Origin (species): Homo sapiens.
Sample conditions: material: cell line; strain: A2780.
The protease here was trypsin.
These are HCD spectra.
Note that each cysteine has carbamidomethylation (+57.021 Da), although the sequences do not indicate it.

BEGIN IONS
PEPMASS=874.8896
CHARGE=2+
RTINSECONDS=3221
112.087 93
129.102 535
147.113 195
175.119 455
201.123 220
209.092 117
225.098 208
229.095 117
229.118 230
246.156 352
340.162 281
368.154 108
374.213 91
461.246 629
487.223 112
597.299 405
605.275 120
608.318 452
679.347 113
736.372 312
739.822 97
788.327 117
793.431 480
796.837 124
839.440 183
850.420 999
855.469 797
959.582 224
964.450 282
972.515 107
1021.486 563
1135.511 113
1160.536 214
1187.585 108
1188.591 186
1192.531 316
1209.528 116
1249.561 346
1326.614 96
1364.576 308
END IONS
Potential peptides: {"GVGGNN(deam)GGNGNGGGAFSQAR": 0.95}
Formula: C68H105N27O28; Theoretical neutral mass: 1747.7622 Da; Intensity explained: 59%; Source protein: Transcription factor Sp1 (SP1, P08047); Location: 20-39; Protein's organism: Homo sapiens; Observed mass: 1747.765 Da; Order taken from the database: G1-V2
Assigned peaks: y1 = 175.119, y2 = 246.156, y3 = 374.213, y4 = 461.246, y5 = 608.318, y6 = 679.347, y7 = 736.372, y9 = 850.420, y10 = 964.450, y11 = 1021.486, y12 = 1135.511, y13 = 1192.531, y14 = 1249.561, y15 = 1364.576, y16++ = 739.822, y18++ = 796.837, y18-NH3++ = 788.327, b5-NH3 = 368.154, a2 = 129.102, immonium R-NH3 = 112.087